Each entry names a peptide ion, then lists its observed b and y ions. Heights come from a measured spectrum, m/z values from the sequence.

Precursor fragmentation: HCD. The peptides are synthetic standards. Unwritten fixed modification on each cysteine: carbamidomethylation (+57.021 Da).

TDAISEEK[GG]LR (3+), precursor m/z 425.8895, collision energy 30
875.458: 100 "y6"
217.082: 57 "b2"
659.383: 43 "y4"
288.119: 33 "b3"
530.341: 29 "y3"
288.203: 28 "y2"
175.119: 25 "y1"
788.426: 22 "y5"
438.233: 11 "y6++"
401.203: 5 "b4"
488.235: 4 "b5"
988.542: 4 "y7"
494.775: 3 "y7++"
330.195: 2 "y4++"

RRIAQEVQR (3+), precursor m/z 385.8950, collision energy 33
377.720: 100 "b6++"
402.246: 55 "y3"
175.119: 53 "y1"
531.289: 40 "y4"
303.178: 30 "y2"
427.254: 29 "b7++"
500.288: 26 "y8++"
491.283: 18 "b8++"
659.347: 18 "y5"
157.108: 17 "b2++"
313.198: 16 "b5++"
730.384: 13 "y6"
497.331: 11 "b4"
843.468: 10 "y7"

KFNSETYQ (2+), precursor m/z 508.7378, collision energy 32
147.076: 100 "y1"
707.336: 25 "b6"
310.140: 18 "y2"
870.399: 15 "b7"
606.288: 10 "b5"
390.214: 6 "b3"
477.246: 3 "b4"
276.171: 2 "b2"

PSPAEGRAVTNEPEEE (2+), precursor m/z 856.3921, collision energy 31
503.198: 100 "y4"
1209.586: 61 "b12"
185.092: 26 "b2"
764.350: 23 "y14++"
865.453: 18 "b9"
1527.692: 15 "y14"
277.103: 14 "y2"
148.060: 12 "y1"
1080.543: 12 "b11"
1230.560: 11 "y11"
605.297: 10 "b12++"
782.866: 9 "b15++"
718.344: 8 "b14++"
632.241: 6 "y5"
966.500: 6 "b10"
353.182: 5 "b4"
406.146: 5 "y3"
653.823: 5 "b13++"
766.384: 5 "b8"
1359.602: 5 "y12"
1435.681: 5 "b14"
482.225: 3 "b5"
695.347: 3 "b7"
1430.639: 3 "y13"
1614.724: 3 "y15"

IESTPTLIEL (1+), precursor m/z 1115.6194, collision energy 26
685.413: 100 "y6"
742.398: 36 "b7"
855.482: 36 "b8"
984.525: 19 "b9"
629.314: 15 "b6"
786.461: 11 "y7"
431.214: 6 "b4"
243.134: 5 "b2"
873.493: 5 "y8"
487.313: 3 "y4"
261.145: 1 "y2"
528.266: 1 "b5"

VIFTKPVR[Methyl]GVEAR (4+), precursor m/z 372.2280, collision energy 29
449.267: 100 "y8++"
563.838: 84 "y10++"
513.314: 46 "y9++"
637.372: 30 "y11++"
246.156: 28 "y2"
425.251: 26 "y11+++"
213.160: 5 "b2"
462.945: 5 "y12+++"
531.289: 5 "y5"
175.119: 4 "y1"
400.741: 4 "y7++"
299.847: 3 "y8+++"
342.545: 3 "y9+++"
376.228: 3 "y10+++"

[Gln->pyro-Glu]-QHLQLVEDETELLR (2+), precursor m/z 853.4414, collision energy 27
490.241: 100 "b4"
1004.490: 85 "y8"
1103.558: 85 "y9"
603.325: 75 "b5"
249.098: 62 "b2"
1216.642: 57 "y10"
362.182: 51 "b3"
1344.701: 31 "y11"
875.447: 26 "y7"
702.393: 24 "b6"
760.420: 13 "y6"
175.119: 10 "y1"
1457.785: 10 "y12"
831.436: 9 "b7"
401.287: 7 "y3"
631.377: 7 "y5"
288.203: 6 "y2"
946.463: 5 "b8"
530.330: 4 "y4"
1075.505: 3 "b9"
1305.596: 3 "b11"
1418.680: 2 "b12"
729.396: 1 "y12++"